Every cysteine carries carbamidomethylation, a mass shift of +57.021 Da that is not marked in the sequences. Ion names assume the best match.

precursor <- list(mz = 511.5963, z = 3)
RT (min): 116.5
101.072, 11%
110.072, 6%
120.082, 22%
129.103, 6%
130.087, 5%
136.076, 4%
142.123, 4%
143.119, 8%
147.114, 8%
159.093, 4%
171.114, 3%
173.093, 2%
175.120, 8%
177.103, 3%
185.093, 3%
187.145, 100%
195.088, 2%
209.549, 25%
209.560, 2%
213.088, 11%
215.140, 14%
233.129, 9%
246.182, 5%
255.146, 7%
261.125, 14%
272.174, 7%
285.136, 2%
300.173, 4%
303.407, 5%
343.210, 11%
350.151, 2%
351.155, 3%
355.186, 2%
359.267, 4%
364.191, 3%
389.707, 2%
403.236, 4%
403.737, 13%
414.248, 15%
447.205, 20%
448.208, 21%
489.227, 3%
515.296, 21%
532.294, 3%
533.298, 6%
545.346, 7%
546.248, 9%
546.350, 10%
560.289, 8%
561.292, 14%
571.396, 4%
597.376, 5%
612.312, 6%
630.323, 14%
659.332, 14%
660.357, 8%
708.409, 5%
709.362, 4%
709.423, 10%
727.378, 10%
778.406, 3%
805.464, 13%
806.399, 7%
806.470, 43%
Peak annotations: 175.120 -> y1 +R | 272.174 -> y2 +P | 343.210 -> y3 +A | 414.248 -> y4 +A | 515.296 -> y5 +T | 630.323 -> y6 +D | 727.378 -> y7 +P | 364.191 -> y7^2 | 489.227 -> b4 | 546.248 -> b5 +G | 659.332 -> b6 +I | 806.399 -> b7 +F | 255.146 -> y2-NH3 | 612.312 -> y6-H2O | 709.362 -> y7-H2O | 355.186 -> y7-H2O^2 | 177.103 -> a2 | 778.406 -> a7 | 110.072 -> imm(H) | 120.082 -> imm(F)
Proposed peptides:
* GFFHGIFPDTAAPR	0.99
Modifications: none | Elemental formula: C73H101N19O18 | Intensity explained: 28% | Cleavages seen: 10 of 13 | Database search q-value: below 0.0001 | Precursor neutral mass: 1531.767 Da
Likely interfering peptide: TLPYWIVK (2+, m/z 510.30): 147.114 -> y1 | 215.140 -> b2 | 246.182 -> y2 | 359.267 -> y3 | 545.346 -> y4 | 708.409 -> y5 | 805.464 -> y6

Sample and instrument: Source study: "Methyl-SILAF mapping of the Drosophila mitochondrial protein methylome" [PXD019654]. Material from Drosophila melanogaster was analysed. Enzyme: trypsin. Peptide fragmentation: HCD.